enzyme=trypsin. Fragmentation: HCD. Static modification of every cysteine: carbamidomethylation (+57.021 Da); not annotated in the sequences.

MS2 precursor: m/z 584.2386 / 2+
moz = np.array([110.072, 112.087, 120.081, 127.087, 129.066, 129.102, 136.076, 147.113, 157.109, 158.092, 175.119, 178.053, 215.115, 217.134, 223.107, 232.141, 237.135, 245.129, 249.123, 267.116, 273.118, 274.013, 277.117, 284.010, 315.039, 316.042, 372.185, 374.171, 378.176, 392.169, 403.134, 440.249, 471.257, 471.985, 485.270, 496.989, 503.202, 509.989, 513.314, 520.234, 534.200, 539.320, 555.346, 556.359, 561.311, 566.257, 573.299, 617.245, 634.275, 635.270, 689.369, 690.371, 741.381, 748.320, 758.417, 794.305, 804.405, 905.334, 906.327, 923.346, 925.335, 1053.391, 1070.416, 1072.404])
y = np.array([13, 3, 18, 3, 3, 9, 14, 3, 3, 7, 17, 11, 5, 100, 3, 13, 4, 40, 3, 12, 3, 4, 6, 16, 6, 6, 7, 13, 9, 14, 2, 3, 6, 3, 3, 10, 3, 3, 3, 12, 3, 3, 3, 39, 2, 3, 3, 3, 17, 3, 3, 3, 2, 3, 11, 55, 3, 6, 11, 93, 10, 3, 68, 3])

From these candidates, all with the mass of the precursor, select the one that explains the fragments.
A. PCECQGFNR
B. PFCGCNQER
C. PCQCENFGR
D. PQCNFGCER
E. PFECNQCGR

The answer is E, PFECNQCGR.

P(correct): 99%
What each peak is: 112.09 immonium R-17, 120.08 immonium F, 157.11 y(1)-18, 158.09 y(1)-17, 175.12 y(1), 215.12 y(2)-17, 217.13 a(2), 232.14 y(2), 245.13 b(2), 249.12 int(FE-28), 277.12 int(FE), 374.17 b(3), 392.17 y(3), 503.20 y(4)-17, 520.23 y(4), 534.20 b(4), 617.25 y(5)-17, 634.28 y(5), 794.31 y(6), 905.33 y(7)-18, 906.33 y(7)-17, 923.35 y(7), 1053.39 y(8)-17, 1070.42 y(8)